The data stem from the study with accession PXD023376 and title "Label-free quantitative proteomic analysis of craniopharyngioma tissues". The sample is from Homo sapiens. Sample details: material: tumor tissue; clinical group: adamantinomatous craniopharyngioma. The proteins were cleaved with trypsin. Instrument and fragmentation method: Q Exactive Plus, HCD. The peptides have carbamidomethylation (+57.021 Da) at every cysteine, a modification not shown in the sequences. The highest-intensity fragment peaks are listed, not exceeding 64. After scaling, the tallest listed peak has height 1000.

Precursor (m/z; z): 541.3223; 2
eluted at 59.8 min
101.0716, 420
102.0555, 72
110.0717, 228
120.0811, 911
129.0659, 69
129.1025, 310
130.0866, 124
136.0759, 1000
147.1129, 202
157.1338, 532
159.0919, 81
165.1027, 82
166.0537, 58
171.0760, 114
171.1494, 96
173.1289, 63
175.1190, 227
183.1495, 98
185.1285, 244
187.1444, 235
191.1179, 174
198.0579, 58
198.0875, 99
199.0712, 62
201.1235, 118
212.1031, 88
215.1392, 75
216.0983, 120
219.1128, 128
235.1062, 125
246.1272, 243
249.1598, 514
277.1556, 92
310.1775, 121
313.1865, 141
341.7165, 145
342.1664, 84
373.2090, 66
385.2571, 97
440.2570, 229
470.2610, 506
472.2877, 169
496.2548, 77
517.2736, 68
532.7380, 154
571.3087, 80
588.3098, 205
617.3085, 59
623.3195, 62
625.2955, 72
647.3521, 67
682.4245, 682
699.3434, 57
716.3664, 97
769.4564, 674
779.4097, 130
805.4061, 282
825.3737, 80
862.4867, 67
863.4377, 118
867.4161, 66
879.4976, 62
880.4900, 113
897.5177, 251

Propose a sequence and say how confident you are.
1. ALQSPISPIR (0.99)

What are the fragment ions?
{"y1": 175.1190, "y3": 385.2571, "y4": 472.2877, "y6": 682.4245, "y6^2": 341.7165, "y7": 769.4564, "y8": 897.5177, "b2": 185.1285, "b3": 313.1865, "y8-H2O": 879.4976, "y8-NH3": 880.4900, "y8-H2O^2": 440.2570, "a2": 157.1338, "immonium Q": 101.0716}

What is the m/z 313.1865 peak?
Ion b3 is the peak at m/z 313.1865: the first 3 residues (ALQ), charge 1+.

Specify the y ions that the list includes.
y1, y3, y4, y6, y7 and y8.